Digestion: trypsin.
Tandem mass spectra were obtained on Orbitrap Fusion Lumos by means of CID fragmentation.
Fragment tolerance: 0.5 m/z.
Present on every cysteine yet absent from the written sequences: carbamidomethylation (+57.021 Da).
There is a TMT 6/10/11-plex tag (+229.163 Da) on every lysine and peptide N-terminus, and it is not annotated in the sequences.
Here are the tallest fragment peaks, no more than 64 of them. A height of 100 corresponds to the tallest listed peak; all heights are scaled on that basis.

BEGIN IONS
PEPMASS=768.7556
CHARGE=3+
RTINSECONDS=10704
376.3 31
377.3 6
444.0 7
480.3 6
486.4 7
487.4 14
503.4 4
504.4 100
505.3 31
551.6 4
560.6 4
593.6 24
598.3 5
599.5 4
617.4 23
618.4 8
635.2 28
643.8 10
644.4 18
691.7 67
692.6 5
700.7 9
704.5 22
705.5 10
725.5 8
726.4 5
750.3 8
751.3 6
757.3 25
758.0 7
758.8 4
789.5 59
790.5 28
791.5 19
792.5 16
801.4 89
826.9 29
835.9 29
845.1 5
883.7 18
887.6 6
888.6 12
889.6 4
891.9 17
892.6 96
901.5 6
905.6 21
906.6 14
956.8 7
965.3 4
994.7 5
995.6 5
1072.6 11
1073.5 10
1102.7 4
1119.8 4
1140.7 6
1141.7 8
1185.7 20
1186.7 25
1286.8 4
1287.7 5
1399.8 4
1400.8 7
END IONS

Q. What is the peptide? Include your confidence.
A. DTEDVPWITLNSSIQK
Estimated confidence: 99%
Competing matches: n/a

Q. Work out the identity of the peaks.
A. 376.3 y1, 504.4 y2, 617.4 y3, 704.5 y4, 791.5 y5, 905.6 y6, 1119.8 y8, 560.6 y8++, 789.5 b5, 1072.6 b7, 1185.7 b8, 593.6 b8++, 1286.8 b9, 643.8 b9++, 1399.8 b10, 700.7 b10++, 757.3 b11++, 801.4 b12++, 486.4 y2-H2O, 487.4 y2-NH3, 887.6 y6-H2O, 888.6 y6-NH3, 1102.7 y8-NH3, 691.7 b10-H2O++, 891.9 b14-H2O++, 377.3 y1 M+1, 505.3 y2 M+1, 618.4 y3 M+1, 705.5 y4 M+1, 790.5 b5 M+1, 889.6 y6-NH3 M+1, 906.6 y6 M+1

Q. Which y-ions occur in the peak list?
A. y1, y2, y3, y4, y5, y6 and y8.

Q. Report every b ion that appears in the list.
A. b5, b7, b8, b9, b10, b11 and b12.

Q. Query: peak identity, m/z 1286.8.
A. It is b9 at m/z 1286.8: the first 9 residues (DTEDVPWIT), charge 1+.

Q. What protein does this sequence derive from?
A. Breast cancer type 1 susceptibility protein (BRCA1, P38398), residues 366 to 381.